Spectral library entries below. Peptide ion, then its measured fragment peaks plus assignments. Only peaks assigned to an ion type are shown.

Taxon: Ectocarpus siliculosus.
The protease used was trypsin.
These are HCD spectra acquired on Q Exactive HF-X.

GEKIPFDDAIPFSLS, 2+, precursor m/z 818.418
120.081 208 (imm(F))
187.072 48 (b2)
201.124 335 (y2-H2O)
219.132 145 (y2)
288.156 103 (y3-H2O)
297.155 50 (b3-H2O)
302.098 49 (DDA internal)
306.167 78 (y3)
314.149 535 (PFS-H2O internal)
315.166 180 (b3)
332.160 567 (PFS internal)
360.155 159 (PFD internal)
410.241 154 (b4-H2O)
415.183 62 (DDAI internal)
428.250 544 (b4)
445.245 217 (IPFS internal)
453.235 47 (y4)
475.183 158 (PFDD internal)
532.277 152 (y5-H2O)
546.220 411 (PFDDA internal)
550.287 999 (y5)
659.303 448 (PFDDAI internal)
672.368 56 (b6)
787.402 91 (b7)
955.451 87 (b9-H2O)
973.462 330 (b9)
1058.545 91 (a10)
1068.534 89 (b10-H2O)
1069.521 65 (b10-NH3)
1086.546 596 (b10)
Conf.: 0.99